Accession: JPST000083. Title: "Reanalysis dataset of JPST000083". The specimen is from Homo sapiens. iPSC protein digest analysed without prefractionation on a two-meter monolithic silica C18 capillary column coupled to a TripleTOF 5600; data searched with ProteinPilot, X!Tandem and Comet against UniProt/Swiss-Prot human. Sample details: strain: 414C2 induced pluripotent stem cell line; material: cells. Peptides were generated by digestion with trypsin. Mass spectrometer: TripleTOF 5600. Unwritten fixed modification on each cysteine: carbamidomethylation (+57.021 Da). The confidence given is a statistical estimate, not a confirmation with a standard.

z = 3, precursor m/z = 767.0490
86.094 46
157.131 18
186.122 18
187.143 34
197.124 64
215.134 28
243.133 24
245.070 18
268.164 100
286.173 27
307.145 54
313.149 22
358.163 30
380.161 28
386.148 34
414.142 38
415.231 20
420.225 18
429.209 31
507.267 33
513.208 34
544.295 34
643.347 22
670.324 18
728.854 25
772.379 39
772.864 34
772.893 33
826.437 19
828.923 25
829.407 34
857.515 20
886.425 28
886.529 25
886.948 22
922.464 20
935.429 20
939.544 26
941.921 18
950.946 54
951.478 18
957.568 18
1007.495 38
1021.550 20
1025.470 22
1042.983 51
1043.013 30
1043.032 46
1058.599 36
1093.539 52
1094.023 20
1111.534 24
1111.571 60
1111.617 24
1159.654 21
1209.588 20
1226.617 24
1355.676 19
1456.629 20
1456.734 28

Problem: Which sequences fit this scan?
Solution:
1. ITALEDISTEDGDRLYSLCK [0.99]

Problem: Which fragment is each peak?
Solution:
307.145  y2
420.225  y3
507.267  y4
670.324  y5
1111.571  y9
1226.617  y10
728.854  y12^2
772.379  y13^2
828.923  y14^2
886.425  y15^2
950.946  y16^2
1007.495  y17^2
1042.983  y18^2
1093.539  y19^2
286.173  b3
643.347  b6
922.464  y7-NH3
1209.588  y10-NH3
941.921  y16-H2O^2
268.164  b3-H2O
187.143  a2
358.163  int. LED
86.094  L/I immonium